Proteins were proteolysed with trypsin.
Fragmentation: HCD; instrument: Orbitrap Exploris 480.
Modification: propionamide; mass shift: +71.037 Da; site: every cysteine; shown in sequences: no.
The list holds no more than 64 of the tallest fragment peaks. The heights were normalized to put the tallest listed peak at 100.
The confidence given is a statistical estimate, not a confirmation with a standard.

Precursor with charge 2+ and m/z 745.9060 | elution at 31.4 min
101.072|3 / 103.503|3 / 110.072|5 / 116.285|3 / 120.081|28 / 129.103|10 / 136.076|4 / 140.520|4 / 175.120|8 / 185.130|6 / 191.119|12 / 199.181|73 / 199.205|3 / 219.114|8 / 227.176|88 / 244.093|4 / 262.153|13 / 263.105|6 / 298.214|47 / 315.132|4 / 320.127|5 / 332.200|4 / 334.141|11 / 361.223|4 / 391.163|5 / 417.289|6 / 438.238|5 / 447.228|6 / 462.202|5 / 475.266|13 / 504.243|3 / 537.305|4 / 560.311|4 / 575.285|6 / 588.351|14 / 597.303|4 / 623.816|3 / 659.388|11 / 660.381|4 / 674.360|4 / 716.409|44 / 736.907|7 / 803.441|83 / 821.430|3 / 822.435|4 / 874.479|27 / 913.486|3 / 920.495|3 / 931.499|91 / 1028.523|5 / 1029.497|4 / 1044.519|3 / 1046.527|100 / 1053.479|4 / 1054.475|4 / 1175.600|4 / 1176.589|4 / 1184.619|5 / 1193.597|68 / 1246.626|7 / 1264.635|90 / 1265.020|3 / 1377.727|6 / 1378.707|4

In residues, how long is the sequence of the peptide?
Its length is 15 residues.

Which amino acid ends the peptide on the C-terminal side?
Arginine (R)

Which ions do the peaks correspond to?
175.120 -> y1, 262.153 -> y2, 361.223 -> y3, 475.266 -> y4, 588.351 -> y5, 659.388 -> y6, 716.409 -> y7, 803.441 -> y8, 874.479 -> y9, 931.499 -> y10, 1046.527 -> y11, 1193.597 -> y12, 597.303 -> y12++, 1264.635 -> y13, 1377.727 -> y14, 227.176 -> b2, 298.214 -> b3, 560.311 -> b5, 913.486 -> y10-H2O, 1028.523 -> y11-H2O, 1029.497 -> y11-NH3, 1246.626 -> y13-H2O, 623.816 -> y13-H2O++, 199.181 -> a2, 736.907 -> precursor-H2O++, 185.130 -> internal LA, 191.119 -> internal AF-CO, 219.114 -> internal AF, 244.093 -> internal DGA, 263.105 -> internal FD, 320.127 -> internal FDG, 332.200 -> internal LAF, 334.141 -> internal AFD, 391.163 -> internal AFDG, 447.228 -> internal LAFD, 120.081 -> Imm-F

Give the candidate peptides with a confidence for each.
ILAFDGASGALNVSR 0.99

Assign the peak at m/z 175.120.
The signal at m/z 175.120 is annotated y1: the last residue (R), charge 1+.

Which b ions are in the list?
b2, b3 and b5.